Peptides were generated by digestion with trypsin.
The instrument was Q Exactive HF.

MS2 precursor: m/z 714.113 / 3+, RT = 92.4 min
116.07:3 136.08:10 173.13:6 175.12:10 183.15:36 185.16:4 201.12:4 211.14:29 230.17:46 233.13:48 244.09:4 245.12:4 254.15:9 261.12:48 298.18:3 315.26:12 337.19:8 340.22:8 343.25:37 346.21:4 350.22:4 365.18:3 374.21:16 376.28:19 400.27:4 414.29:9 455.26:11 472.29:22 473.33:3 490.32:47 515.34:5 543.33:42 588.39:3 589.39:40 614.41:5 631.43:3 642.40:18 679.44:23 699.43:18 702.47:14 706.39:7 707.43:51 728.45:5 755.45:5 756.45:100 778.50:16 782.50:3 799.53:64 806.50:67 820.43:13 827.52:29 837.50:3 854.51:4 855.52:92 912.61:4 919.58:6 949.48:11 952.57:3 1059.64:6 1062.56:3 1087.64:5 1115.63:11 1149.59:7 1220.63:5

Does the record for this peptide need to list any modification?
Yes; a TMT 6/10/11-plex tag on the N-terminus and a TMT 6/10/11-plex tag on K16.

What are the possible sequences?
[TMT6plex]-IAEVGGVPYLLPLVNK[TMT6plex]
Reliability: 99%
Other contenders: none

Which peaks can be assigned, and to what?
376.28: y1 +K[TMT6plex]; 490.32: y2 +N; 589.39: y3 +V; 702.47: y4 +L; 799.53: y5 +P; 400.27: y5++; 912.61: y6 +L; 343.25: b1 +[TMT6plex]-I; 414.29: b2 +A; 543.33: b3 +E; 642.40: b4 +V; 699.43: b5 +G; 756.45: b6 +G; 855.52: b7 +V; 952.57: b8 +P; 1115.63: b9 +Y; 782.50: y5-NH3; 837.50: b7-H2O; 315.26: a1; 515.34: a3; 614.41: a4; 728.45: a6; 827.52: a7; 1087.64: a9; 183.15: LP-CO internal; 211.14: LP internal; 233.13: PY-CO internal; 254.15: GVP internal; 261.12: PY internal; 374.21: PYL internal; 136.08: imm Y; 230.17: tag ion